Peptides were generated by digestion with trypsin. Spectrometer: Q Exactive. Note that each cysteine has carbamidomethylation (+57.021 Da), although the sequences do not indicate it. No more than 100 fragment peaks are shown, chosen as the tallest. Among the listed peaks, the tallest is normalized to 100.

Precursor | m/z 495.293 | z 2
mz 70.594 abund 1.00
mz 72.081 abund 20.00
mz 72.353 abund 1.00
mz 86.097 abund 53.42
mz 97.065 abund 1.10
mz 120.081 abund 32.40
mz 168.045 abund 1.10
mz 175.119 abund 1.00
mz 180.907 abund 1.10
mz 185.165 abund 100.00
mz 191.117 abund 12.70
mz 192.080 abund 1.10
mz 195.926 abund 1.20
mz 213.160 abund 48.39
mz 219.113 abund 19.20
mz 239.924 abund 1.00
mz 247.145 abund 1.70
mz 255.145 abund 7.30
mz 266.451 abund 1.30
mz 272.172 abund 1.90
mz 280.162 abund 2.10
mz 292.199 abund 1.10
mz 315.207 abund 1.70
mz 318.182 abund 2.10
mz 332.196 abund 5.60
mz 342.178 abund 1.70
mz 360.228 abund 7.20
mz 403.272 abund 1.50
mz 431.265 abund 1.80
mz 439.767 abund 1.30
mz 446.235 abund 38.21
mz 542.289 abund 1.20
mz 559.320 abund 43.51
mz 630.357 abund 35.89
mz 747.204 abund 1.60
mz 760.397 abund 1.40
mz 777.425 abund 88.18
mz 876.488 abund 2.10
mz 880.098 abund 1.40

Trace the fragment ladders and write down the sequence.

The precursor ion (m/z 495.293, charge 2+) has a neutral mass of 988.571 Da.

With water plus a proton (19.018) as the starting point, the y ladder from the C-terminus reads:
y1 175.119: +156.101 = R
y2 272.172: +97.053 = P
y4 446.235: +174.063 = a mass that would fit S + S
y5 559.320: +113.085 = L/I
y6 630.357: +71.037 = A
y7 777.425: +147.068 = F
y8 876.488: +99.063 = V
From the last y ion to the intact peptide (MH+): 113.09 = L/I

From the N-terminus, the b series, with one proton (1.007) as its origin:
b2 213.160: +212.153 = a gap that fits L/I + V (order open)
b3 360.228: +147.068 = F
b4 431.265: +71.037 = A

Sequence with mass gaps: LVFAL[gap 174.063]PR. Mass does not tell L from I, so L stands for either.

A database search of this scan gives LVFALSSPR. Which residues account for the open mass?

174.063 Da is SS, whose residues add up to 174.064.
Calculated mass 988.571 Da; observed 988.571 Da.

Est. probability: 99%
Peaks accounted for:
| m/z | ion |
|---|---|
| 72.081 | imm V |
| 86.097 | imm L/I |
| 120.081 | imm F |
| 175.119 | y(1) |
| 185.165 | a(2) |
| 191.117 | FA-CO internal |
| 213.160 | b(2) |
| 219.113 | FA internal |
| 247.145 | VF internal |
| 255.145 | y(2)-NH3 |
| 272.172 | y(2) |
| 280.162 | y(5)^2 |
| 318.182 | VFA internal |
| 332.196 | FAL internal |
| 342.178 | y(3)-NH3 |
| 360.228 | b(3) |
| 403.272 | a(4) |
| 431.265 | b(4) |
| 446.235 | y(4) |
| 542.289 | y(5)-NH3 |
| 559.320 | y(5) |
| 630.357 | y(6) |
| 760.397 | y(7)-NH3 |
| 777.425 | y(7) |
| 876.488 | y(8) |